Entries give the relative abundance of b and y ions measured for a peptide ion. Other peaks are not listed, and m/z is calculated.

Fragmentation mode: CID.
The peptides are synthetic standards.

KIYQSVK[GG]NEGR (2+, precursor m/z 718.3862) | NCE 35
[
mz[232.140] = 19 [y2]
mz[242.186] = 6 [b2]
mz[310.674] = 1 [b5²⁺]
mz[361.183] = 13 [y3]
mz[405.250] = 6 [b3]
mz[452.236] = 2 [y7²⁺]
mz[475.226] = 37 [y4]
mz[481.277] = 2 [b7²⁺]
mz[516.265] = 10 [y8²⁺]
mz[533.308] = 3 [b4]
mz[538.298] = 1 [b8²⁺]
mz[597.797] = 40 [y9²⁺]
mz[602.820] = 7 [b9²⁺]
mz[620.340] = 6 [b5]
mz[631.330] = 6 [b10²⁺]
mz[654.339] = 32 [y10²⁺]
mz[816.432] = 33 [y6]
mz[903.464] = 100 [y7]
mz[961.547] = 17 [b7]
mz[1031.523] = 35 [y8]
mz[1075.589] = 5 [b8]
mz[1194.586] = 80 [y9]
mz[1204.632] = 21 [b9]
mz[1261.654] = 2 [b10]
mz[1307.670] = 19 [y10]
]

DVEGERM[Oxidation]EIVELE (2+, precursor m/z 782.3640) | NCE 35
[
mz[261.145] = 12 [y2]
mz[343.659] = 1 [b6²⁺]
mz[344.145] = 2 [b3]
mz[390.187] = 9 [y3]
mz[489.255] = 12 [y4]
mz[530.209] = 2 [b5]
mz[538.240] = 7 [b9²⁺]
mz[587.774] = 13 [b10²⁺]
mz[602.340] = 4 [y5]
mz[652.295] = 100 [b11²⁺]
mz[675.316] = 4 [y11²⁺]
mz[686.310] = 6 [b6]
mz[708.837] = 91 [b12²⁺]
mz[724.851] = 41 [y12²⁺]
mz[731.382] = 3 [y6]
mz[833.346] = 3 [b7]
mz[962.388] = 6 [b8]
mz[1034.519] = 2 [y8]
mz[1075.472] = 38 [b9]
mz[1174.541] = 53 [b10]
mz[1220.583] = 3 [y10]
mz[1303.583] = 32 [b11]
mz[1416.667] = 1 [b12]
]

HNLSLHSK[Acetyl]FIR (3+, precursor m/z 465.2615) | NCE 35
[
mz[175.119] = 9 [y1]
mz[218.139] = 1 [y3²⁺]
mz[252.109] = 28 [b2]
mz[288.203] = 6 [y2]
mz[303.192] = 2 [y4²⁺]
mz[346.708] = 19 [y5²⁺]
mz[351.688] = 45 [b6²⁺]
mz[365.193] = 7 [b3]
mz[395.204] = 12 [b7²⁺]
mz[415.238] = 38 [y6²⁺]
mz[435.271] = 23 [y3]
mz[452.225] = 4 [b4]
mz[471.780] = 9 [y7²⁺]
mz[480.257] = 10 [b8²⁺]
mz[515.296] = 26 [y8²⁺]
mz[553.791] = 17 [b9²⁺]
mz[565.309] = 37 [b5]
mz[571.838] = 78 [y9²⁺]
mz[605.377] = 18 [y4]
mz[610.333] = 10 [b10²⁺]
mz[628.859] = 100 [y10²⁺]
mz[692.409] = 90 [y5]
mz[702.368] = 10 [b6]
mz[829.468] = 15 [y6]
mz[942.552] = 3 [y7]
mz[1029.584] = 5 [y8]
]

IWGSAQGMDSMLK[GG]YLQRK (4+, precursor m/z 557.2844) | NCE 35
[
mz[300.171] = 12 [b2]
mz[303.214] = 2 [y2]
mz[357.192] = 4 [b3]
mz[427.576] = 2 [y9³⁺]
mz[431.272] = 2 [y3]
mz[444.224] = 4 [b4]
mz[465.919] = 3 [y10³⁺]
mz[475.283] = 4 [y6²⁺]
mz[509.599] = 6 [y11³⁺]
mz[515.261] = 9 [b5]
mz[528.606] = 16 [y12³⁺]
mz[531.825] = 17 [y7²⁺]
mz[544.357] = 3 [y4]
mz[571.292] = 3 [y13³⁺]
mz[594.971] = 9 [y14³⁺]
mz[597.345] = 5 [y8²⁺]
mz[623.982] = 3 [y15³⁺]
mz[640.861] = 15 [y9²⁺]
mz[643.320] = 100 [b6]
mz[694.008] = 4 [b17³⁺]
mz[698.374] = 63 [y10²⁺]
mz[700.341] = 12 [b7]
mz[705.015] = 53 [y17³⁺]
mz[707.420] = 1 [y5]
mz[763.895] = 7 [y11²⁺]
mz[792.405] = 35 [y12²⁺]
mz[856.435] = 6 [y13²⁺]
mz[891.953] = 3 [y14²⁺]
]

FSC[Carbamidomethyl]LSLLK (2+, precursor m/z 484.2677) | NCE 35
[
mz[147.113] = 3 [y1]
mz[235.108] = 24 [b2]
mz[260.197] = 6 [y2]
mz[367.217] = 17 [y6²⁺]
mz[373.281] = 6 [y3]
mz[395.138] = 8 [b3]
mz[460.313] = 24 [y4]
mz[508.222] = 4 [b4]
mz[573.397] = 31 [y5]
mz[595.254] = 2 [b5]
mz[708.339] = 3 [b6]
mz[733.428] = 100 [y6]
mz[820.460] = 33 [y7]
mz[821.423] = 18 [b7]
]

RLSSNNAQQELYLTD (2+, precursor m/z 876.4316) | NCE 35
[
mz[348.177] = 6 [y3]
mz[357.224] = 1 [b3]
mz[500.252] = 2 [b9²⁺]
mz[511.240] = 9 [y4]
mz[558.299] = 2 [b5]
mz[564.773] = 4 [b10²⁺]
mz[621.315] = 13 [b11²⁺]
mz[624.324] = 6 [y5]
mz[672.342] = 5 [b6]
mz[702.847] = 46 [b12²⁺]
mz[743.379] = 27 [b7]
mz[753.367] = 9 [y6]
mz[759.389] = 79 [b13²⁺]
mz[809.913] = 100 [b14²⁺]
mz[999.497] = 7 [b9]
mz[1009.484] = 3 [y8]
mz[1080.521] = 1 [y9]
mz[1128.539] = 10 [b10]
mz[1241.623] = 34 [b11]
mz[1404.687] = 29 [b12]
mz[1517.771] = 6 [b13]
]

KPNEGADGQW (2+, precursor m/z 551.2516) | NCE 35
[
mz[205.097] = 35 [y1]
mz[226.155] = 7 [b2]
mz[333.156] = 2 [y2]
mz[340.198] = 2 [b3]
mz[385.177] = 2 [b8²⁺]
mz[390.177] = 4 [y3]
mz[449.207] = 11 [b9²⁺]
mz[469.241] = 8 [b4]
mz[505.204] = 8 [y4]
mz[526.262] = 2 [b5]
mz[597.299] = 17 [b6]
mz[633.263] = 3 [y6]
mz[712.326] = 17 [b7]
mz[762.305] = 2 [y7]
mz[769.348] = 8 [b8]
mz[876.348] = 6 [y8]
mz[897.406] = 100 [b9]
]